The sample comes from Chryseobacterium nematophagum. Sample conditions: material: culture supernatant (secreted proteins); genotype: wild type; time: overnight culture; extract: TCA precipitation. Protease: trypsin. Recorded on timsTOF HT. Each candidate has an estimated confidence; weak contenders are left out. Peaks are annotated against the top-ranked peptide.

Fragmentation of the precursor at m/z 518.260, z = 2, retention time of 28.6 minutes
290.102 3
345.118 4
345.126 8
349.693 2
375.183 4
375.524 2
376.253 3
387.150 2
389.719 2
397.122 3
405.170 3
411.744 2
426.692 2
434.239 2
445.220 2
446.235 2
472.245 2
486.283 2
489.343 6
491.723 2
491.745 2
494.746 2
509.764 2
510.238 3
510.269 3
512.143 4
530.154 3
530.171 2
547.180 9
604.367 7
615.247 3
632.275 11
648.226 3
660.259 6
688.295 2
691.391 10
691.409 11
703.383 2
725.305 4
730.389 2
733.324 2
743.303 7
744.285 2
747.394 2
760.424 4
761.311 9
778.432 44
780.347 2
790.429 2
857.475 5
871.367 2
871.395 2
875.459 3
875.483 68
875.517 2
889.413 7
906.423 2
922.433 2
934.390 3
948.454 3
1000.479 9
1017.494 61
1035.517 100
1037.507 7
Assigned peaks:
345.126: b3
376.253: y3
387.150: int(PSSD)
389.719: y7^2+
489.343: y4
547.180: b5
604.367: y5
632.275: a6
660.259: b6
691.391: y6
733.324: a7
743.303: b7-H2O
760.424: y7-H2O
761.311: b7
778.432: y7
857.475: y8-H2O
871.395: b8-H2O
875.483: y8
889.413: b8
1035.517: p
First choice: C[Carbamidomethyl]PSSDITKK (0.99)
Modifications: carbamidomethylation on C1
Molecular formula: C42H74N12O16S
Matched intensity: 63%
Backbone bonds with an ion: 8 of 8
Precursor neutral mass: 1034.505 Da